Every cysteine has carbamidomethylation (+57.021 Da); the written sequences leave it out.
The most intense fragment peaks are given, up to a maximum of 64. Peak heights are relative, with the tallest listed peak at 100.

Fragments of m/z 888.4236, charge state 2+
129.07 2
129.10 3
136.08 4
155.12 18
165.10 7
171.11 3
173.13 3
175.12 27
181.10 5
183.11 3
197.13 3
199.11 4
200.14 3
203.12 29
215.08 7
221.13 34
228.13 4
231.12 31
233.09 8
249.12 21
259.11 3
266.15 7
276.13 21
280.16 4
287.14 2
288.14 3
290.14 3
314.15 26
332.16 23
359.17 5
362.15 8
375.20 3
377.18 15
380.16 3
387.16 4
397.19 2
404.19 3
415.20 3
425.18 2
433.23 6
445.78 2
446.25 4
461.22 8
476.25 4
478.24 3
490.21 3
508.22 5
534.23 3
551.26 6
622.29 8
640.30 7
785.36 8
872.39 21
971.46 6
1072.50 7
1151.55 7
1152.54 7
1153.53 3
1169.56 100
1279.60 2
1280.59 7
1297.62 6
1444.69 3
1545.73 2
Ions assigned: y1 at 175.12, y2 at 290.14, y3 at 404.19, y4 at 551.26, y5 at 622.29, y6 at 785.36, y7 at 872.39, y8 at 971.46, y9 at 1072.50, y10 at 1169.56, y11 at 1297.62, y12 at 1444.69, y13 at 1545.73, b2 at 231.12, b3 at 332.16, y3-NH3 at 387.16, y4-NH3 at 534.23, y10-H2O at 1151.55, y10-NH3 at 1152.54, y11-H2O at 1279.60, y11-NH3 at 1280.59, y11-H2O++ at 640.30, b3-H2O at 314.15, b4-H2O at 461.22, a2 at 203.12, internal PT-CO at 171.11, internal PT-H2O at 181.10, internal PT at 199.11, internal MT-H2O at 215.08, internal TF-CO at 221.13, internal MT at 233.09, internal TF at 249.12, internal FQ at 276.13, internal TFQ-H2O at 359.17, internal MTF-H2O at 362.15, internal TFQ at 377.18, internal MTF at 380.16, Imm-Y at 136.08
Candidate sequences: {"VMTFQPTVSYAFNDR": "99%"}
PTMs: none | Intensity explained: 82% | Bonds covered: 13 of 14 | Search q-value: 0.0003 | Neutral mass: 1774.833 Da

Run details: Digestion protease: trypsin. Measured on Q Exactive (HCD).